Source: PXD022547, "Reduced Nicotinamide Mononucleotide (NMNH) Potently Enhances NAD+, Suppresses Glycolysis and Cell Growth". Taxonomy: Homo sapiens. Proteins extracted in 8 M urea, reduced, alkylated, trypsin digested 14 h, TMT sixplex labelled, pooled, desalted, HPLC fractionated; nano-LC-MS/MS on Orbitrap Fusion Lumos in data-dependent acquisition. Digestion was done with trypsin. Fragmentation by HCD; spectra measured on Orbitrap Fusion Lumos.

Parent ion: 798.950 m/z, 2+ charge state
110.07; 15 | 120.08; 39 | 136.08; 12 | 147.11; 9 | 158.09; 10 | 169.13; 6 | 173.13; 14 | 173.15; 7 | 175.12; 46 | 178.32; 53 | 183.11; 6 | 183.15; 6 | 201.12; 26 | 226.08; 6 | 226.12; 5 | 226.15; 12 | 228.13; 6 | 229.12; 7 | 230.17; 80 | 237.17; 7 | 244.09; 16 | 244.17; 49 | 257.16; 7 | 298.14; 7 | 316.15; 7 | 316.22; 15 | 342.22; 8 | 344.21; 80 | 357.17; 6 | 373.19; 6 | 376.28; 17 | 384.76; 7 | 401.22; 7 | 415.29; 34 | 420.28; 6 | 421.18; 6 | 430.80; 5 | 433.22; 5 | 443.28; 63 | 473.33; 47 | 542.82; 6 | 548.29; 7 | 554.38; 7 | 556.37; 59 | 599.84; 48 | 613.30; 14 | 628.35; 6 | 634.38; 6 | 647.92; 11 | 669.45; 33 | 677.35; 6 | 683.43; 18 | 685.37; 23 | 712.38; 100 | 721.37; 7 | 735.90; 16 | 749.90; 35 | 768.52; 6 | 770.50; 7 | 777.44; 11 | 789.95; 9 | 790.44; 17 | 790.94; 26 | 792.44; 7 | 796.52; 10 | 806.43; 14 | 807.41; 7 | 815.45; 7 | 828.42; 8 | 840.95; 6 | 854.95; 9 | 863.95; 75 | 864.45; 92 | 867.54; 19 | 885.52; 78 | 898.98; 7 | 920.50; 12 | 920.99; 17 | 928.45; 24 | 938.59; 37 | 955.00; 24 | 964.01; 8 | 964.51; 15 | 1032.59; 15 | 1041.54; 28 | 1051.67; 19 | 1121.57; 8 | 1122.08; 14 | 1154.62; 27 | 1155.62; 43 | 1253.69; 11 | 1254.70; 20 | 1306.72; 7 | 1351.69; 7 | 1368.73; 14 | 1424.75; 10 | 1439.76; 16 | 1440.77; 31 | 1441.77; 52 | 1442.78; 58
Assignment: (+229.16)-NVLITDFFGSVR - 0.99
Modifications: a TMT 6/10/11-plex tag on the N-terminus
Monoisotopic mass: 1595.8874 Da
Intensity explained: 39%
Cleavages seen: 8 of 11
Species: Homo sapiens
Order not shown by the fragments: F8-V11
Ion assignments: F immonium (120.08); y1-NH3 (158.09); y1 (175.12); cleaved tag (230.17); y2-NH3 (257.16); a1 (316.22); b1 (344.21); y4-NH3 (401.22); a2 (415.29); b2 (443.28); y5-NH3 (548.29); b3 (556.37); b4 (669.45); y6 (712.38); b5 (770.50); p-H2O^2+ (789.95); p-NH3^2+ (790.44); p-NH3^2+ isotope (790.94); b6 (885.52); y8 (928.45); b7 (1032.59); y9 (1041.54); y10 (1154.62); y11 (1253.69)